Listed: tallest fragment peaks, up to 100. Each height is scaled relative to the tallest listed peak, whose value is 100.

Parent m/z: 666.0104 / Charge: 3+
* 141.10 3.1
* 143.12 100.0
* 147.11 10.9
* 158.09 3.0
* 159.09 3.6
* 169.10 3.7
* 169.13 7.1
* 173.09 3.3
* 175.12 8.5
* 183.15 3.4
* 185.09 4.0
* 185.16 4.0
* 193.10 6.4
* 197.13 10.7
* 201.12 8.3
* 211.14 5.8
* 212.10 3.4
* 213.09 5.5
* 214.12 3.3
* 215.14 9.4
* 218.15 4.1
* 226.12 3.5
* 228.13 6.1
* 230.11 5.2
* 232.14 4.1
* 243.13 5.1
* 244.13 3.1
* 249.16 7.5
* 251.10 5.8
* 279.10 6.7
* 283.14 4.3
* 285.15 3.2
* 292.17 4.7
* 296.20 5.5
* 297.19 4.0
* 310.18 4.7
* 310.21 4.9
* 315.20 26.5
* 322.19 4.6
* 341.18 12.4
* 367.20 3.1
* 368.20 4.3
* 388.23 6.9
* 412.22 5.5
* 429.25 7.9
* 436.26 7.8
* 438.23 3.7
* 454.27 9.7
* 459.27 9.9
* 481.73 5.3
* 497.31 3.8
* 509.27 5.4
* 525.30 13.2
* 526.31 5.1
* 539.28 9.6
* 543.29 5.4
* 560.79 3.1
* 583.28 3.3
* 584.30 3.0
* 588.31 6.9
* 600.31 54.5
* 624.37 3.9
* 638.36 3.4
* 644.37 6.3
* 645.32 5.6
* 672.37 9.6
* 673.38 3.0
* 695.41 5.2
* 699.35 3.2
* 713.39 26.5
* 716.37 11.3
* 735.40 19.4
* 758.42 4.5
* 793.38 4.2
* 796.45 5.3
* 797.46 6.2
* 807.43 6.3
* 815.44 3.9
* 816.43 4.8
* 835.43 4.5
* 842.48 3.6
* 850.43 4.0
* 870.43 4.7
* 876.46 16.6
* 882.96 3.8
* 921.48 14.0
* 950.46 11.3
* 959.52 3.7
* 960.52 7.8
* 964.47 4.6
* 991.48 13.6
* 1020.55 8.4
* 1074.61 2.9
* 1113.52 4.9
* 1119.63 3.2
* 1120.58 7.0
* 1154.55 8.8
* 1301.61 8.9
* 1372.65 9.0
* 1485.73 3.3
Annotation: 147.11 [y1], 218.15 [y2], 315.20 [y3], 429.25 [y4], 543.29 [y5], 600.31 [y6], 713.39 [y7], 876.46 [y8], 991.48 [y9], 1154.55 [y10], 1301.61 [y11], 1372.65 [y12], 1485.73 [y13], 211.14 [b2], 624.37 [b5], 695.41 [b6], 842.48 [b7], 560.79 [b9 2+], 201.12 [y2-NH3], 297.19 [y3-H2O], 412.22 [y4-NH3], 583.28 [y6-NH3], 183.15 [a2], 283.14 [internal NPA], 285.15 [internal IGN]
Ranking: {"IPD[+57.0215]KLAFYDYIGNNPAK": "35%", "[+57.0215]-IPDKLAFYDYIGNNPAK": "10%", "IPDK[+57.0215]LAFYDYIGNNPAK": "10%"}
Observed mass: 1995.009 Da

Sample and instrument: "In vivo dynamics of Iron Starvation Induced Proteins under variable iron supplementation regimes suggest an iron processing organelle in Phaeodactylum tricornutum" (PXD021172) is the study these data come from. The sample comes from Phaeodactylum tricornutum. Sample details: material: cells. Proteolysis was carried out with trypsin. Source instrument: Q Exactive Plus.